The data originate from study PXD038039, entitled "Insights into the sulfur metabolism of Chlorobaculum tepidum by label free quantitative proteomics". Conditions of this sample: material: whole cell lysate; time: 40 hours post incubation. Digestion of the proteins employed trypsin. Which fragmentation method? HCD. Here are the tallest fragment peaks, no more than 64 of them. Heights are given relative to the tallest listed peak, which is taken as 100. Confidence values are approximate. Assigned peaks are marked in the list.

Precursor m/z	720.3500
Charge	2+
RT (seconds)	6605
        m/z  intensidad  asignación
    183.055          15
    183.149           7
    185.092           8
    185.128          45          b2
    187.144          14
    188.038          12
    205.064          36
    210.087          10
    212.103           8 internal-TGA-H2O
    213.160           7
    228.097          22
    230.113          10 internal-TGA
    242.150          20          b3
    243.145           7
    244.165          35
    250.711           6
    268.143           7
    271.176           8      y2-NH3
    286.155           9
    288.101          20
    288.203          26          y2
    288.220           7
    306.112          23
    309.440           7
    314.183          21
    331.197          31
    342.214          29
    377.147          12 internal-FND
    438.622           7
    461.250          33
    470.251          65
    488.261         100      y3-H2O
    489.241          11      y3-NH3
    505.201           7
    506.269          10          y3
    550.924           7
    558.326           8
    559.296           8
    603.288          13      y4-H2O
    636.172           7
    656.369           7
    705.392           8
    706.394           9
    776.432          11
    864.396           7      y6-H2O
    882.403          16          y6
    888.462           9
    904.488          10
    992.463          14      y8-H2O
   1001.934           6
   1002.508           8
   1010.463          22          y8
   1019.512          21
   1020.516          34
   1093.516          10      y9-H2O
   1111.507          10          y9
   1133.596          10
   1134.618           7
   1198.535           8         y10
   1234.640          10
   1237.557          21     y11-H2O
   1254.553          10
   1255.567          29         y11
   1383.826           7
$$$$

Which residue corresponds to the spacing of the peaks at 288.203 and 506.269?
A gap of 218.066 fits tryptophan (W) with dioxidation, residue mass 218.069.

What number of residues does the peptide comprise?
13 amino acid residues.

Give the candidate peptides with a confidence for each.
AIGSTGAFNDW[Dioxidation]IR [90%]

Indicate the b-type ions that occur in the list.
b2 and b3.

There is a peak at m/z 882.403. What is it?
That peak, m/z 882.403, is y6: the last 6 residues (FNDWIR), charge 1+.

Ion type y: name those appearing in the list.
y2, y3, y6, y8, y9, y10 and y11.

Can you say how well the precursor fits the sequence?
The deviation from the calculated m/z of 720.3493 is +0.9 ppm.